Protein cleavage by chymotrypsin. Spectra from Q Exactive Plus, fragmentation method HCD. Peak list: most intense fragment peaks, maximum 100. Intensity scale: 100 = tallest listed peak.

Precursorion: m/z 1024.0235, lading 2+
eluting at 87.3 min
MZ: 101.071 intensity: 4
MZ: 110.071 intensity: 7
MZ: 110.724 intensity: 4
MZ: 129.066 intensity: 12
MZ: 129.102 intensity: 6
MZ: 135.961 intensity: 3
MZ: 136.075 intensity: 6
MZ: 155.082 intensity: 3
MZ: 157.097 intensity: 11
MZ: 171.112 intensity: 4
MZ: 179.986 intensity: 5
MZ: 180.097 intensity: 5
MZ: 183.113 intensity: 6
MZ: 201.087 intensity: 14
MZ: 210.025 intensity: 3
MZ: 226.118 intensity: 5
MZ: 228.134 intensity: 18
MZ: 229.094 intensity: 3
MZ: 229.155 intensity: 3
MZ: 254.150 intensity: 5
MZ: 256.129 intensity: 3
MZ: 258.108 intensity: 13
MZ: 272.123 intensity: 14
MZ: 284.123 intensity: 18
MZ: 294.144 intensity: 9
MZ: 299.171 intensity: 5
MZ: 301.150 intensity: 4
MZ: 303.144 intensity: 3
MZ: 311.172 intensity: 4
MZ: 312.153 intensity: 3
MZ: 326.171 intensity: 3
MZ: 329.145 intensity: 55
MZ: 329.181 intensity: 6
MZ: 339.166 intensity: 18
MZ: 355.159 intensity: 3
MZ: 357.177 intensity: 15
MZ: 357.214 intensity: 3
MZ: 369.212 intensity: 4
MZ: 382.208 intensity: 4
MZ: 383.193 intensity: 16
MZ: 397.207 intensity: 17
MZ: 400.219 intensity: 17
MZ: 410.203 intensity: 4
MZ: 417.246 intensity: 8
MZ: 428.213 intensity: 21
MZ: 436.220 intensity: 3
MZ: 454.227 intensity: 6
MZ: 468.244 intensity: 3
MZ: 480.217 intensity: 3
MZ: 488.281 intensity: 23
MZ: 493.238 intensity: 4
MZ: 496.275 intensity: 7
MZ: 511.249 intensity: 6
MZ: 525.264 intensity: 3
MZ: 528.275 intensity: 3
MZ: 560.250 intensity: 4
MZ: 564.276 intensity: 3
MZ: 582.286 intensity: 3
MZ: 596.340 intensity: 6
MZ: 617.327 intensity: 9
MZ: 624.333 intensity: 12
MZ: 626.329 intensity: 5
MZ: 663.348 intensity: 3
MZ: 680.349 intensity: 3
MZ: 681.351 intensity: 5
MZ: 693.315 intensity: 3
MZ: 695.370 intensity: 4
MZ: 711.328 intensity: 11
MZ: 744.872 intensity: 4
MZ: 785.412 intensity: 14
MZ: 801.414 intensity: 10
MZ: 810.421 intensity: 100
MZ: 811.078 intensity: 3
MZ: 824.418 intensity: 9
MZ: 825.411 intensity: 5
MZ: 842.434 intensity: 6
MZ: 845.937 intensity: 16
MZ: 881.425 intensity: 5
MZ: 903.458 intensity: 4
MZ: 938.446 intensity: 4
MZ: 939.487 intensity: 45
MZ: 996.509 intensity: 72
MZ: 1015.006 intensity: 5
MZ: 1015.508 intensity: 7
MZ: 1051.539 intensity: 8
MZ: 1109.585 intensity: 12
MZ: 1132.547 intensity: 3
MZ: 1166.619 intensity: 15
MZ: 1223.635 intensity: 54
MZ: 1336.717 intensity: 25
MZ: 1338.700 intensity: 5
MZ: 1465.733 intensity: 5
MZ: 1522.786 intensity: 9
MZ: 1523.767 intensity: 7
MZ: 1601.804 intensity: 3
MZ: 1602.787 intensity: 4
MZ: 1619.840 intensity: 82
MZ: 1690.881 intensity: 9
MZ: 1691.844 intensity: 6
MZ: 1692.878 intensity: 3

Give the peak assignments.
417.246 -> y3 | 488.281 -> y4 | 617.327 -> y5 | 785.412 -> y7 | 842.434 -> y8 | 939.487 -> y9 | 996.509 -> y10 | 1109.585 -> y11 | 1166.619 -> y12 | 1223.635 -> y13 | 1336.717 -> y14 | 1522.786 -> y16 | 1619.840 -> y17 | 810.421 -> y17++ | 1690.881 -> y18 | 845.937 -> y18++ | 157.097 -> b2 | 228.134 -> b3 | 357.177 -> b4 | 428.213 -> b5 | 525.264 -> b6 | 582.286 -> b7 | 711.328 -> b8 | 824.418 -> b9 | 881.425 -> b10 | 938.446 -> b11 | 1051.539 -> b12 | 400.219 -> y3-NH3 | 825.411 -> y8-NH3 | 1601.804 -> y17-H2O | 1602.787 -> y17-NH3 | 801.414 -> y17-H2O++ | 339.166 -> b4-H2O | 410.203 -> b5-H2O | 564.276 -> b7-H2O | 693.315 -> b8-H2O | 129.102 -> a2 | 329.181 -> a4 | 1015.006 -> parent-H2O++ | 1015.508 -> parent-NH3++ | 101.071 -> GA-CO internal | 129.066 -> GA internal | 155.082 -> PG internal | 171.112 -> LG internal | 201.087 -> AE internal | 226.118 -> APG internal | 258.108 -> GAE internal | 272.123 -> AEA internal | 284.123 -> PGE internal | 329.145 -> GAEA internal | 355.159 -> EAPG internal | 397.207 -> PGEL internal | 454.227 -> PGELG internal | 511.249 -> PGELGG internal

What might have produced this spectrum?
VGAEAPGELGGLGPGPAEAREL - high

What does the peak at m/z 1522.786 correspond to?
Assignment for m/z 1522.786: y16, i.e. the last 16 residues (GELGGLGPGPAEAREL), charge 1+.

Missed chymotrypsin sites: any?
2, C-terminal to L9 and L12.

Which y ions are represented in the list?
y3, y4, y5, y7, y8, y9, y10, y11, y12, y13, y14, y16, y17 and y18.